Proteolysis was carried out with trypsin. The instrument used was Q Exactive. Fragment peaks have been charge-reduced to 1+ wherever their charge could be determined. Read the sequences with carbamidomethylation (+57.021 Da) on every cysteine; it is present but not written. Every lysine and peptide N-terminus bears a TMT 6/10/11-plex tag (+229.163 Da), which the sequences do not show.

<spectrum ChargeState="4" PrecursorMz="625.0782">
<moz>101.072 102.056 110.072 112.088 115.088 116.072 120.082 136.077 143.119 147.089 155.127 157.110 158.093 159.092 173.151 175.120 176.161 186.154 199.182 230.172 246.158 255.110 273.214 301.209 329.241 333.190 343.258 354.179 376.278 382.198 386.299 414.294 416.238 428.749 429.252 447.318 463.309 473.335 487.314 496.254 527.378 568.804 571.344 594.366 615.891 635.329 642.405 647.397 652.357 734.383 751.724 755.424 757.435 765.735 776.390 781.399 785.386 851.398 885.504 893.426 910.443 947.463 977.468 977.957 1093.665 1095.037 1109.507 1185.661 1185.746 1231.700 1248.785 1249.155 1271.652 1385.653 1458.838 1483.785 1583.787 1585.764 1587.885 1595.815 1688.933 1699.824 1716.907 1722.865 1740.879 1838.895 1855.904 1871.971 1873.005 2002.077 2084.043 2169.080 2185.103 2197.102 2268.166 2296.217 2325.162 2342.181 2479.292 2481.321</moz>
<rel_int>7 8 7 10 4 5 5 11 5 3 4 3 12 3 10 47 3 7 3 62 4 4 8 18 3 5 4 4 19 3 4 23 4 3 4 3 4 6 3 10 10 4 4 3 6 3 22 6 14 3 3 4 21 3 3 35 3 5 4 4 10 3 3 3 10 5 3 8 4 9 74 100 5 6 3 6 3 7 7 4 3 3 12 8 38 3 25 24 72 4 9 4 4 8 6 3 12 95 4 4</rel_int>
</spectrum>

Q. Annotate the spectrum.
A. 175.12: y(1) +R, 246.16: y(2) +A, 333.19: y(3) +S, 496.25: y(4) +Y, 652.36: y(5) +R, 781.40: y(6) +E, 910.44: y(7) +E, 1483.79: y(10) +KSE, 1740.88: y(12) +QE, 1855.90: y(13) +D, 2084.04: y(15) +ID, 2197.10: y(16) +I, 301.21: b(1) +A, 414.29: b(2) +I, 527.38: b(3) +I, 642.41: b(4) +D, 757.44: b(5) +D, 1458.84: b(9), 1587.89: b(10) +E, 1716.91: b(11) +E, 2002.08: b(13) +ER, 157.11: y(1)-H2O, 158.09: y(1)-NH3, 635.33: y(5)-NH3, 382.20: y(6)-H2O++, 893.43: y(7)-NH3, 1722.87: y(12)-H2O, 1838.90: y(13)-NH3, 977.47: y(14)-NH3++, 273.21: a(1), 386.30: a(2), 1249.16: precursor++, 101.07: Imm-Q, 102.06: Imm-E, 112.09: Imm-R-NH3, 136.08: Imm-Y, 230.17: tag ion

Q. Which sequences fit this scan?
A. AIIDDQEKSEEERYSAR
Confidence: 99%
Runners-up: none in contention

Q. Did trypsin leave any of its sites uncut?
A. After K8 and R13; 2 in total.

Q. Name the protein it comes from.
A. Small ribosomal subunit protein uS14 (rpsN, Q0K632), residues 29 to 45.